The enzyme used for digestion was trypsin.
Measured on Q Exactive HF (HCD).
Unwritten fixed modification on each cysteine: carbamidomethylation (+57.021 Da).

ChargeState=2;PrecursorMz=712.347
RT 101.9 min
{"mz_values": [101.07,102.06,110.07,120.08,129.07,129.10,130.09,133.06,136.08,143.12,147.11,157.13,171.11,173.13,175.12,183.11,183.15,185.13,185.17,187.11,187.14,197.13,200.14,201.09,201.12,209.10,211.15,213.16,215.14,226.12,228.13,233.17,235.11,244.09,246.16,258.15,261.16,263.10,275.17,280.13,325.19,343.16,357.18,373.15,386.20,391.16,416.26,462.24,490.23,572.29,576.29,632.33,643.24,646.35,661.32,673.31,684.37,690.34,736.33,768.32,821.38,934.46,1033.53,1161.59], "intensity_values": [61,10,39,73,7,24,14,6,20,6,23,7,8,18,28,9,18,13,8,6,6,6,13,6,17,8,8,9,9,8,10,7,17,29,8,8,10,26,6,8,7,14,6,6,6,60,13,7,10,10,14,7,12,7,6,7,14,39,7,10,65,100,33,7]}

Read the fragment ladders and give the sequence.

Precursor at m/z 712.347 and 2+, hence neutral mass 1422.679 Da.

y series read C-terminus first; origin at water plus a proton (19.018):
y1 175.12: +156.10 = R
y2 246.16: +71.04 = A
y4 416.26: +170.10 = possibly A + V, or G + L/I (order not shown)
y5 576.29: +160.03 = C(+57.02)
y6 690.34: +114.05 = N
y7 821.38: +131.04 = M
y8 934.46: +113.08 = L/I
y9 1033.53: +99.07 = V
y10 1161.59: +128.06 = Q
How far from the last y ion to MH+? 262.10 = possibly D + F, or M + M (order not shown)

Start at 1.007 (a proton) and follow the b series from the N-terminus:
b2 263.10: +262.09 = possibly D + F, or M + M (order not shown)
b3 391.16: +128.06 = Q
b4 490.23: +99.07 = V

Result: (262.09 Da)QVLMNC(170.10 Da)AR, incomplete where a mass is shown. L = Leu or Ile.

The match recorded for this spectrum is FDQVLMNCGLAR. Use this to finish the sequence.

- FD: calculated 262.095, observed 262.09
- GL: calculated 170.106, observed 170.10
The whole peptide comes to 1422.675 Da, against 1422.679 measured.

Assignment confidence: 0.99
Explained peaks:
101.07: immonium Q
120.08: immonium F
143.12: internal-GL-CO
157.13: internal-LA-CO
171.11: internal-GL
175.12: y1
185.13: internal-LA
185.17: internal-VL-CO
200.14: internal-QV-CO
213.16: internal-VL
228.13: internal-QV
235.11: a2
244.09: internal-DQ
246.16: y2
263.10: b2
343.16: internal-DQV
373.15: b3-H2O
391.16: b3
416.26: y4
462.24: a4
490.23: b4
576.29: y5
673.31: y6-NH3
690.34: y6
821.38: y7
934.46: y8
1033.53: y9
1161.59: y10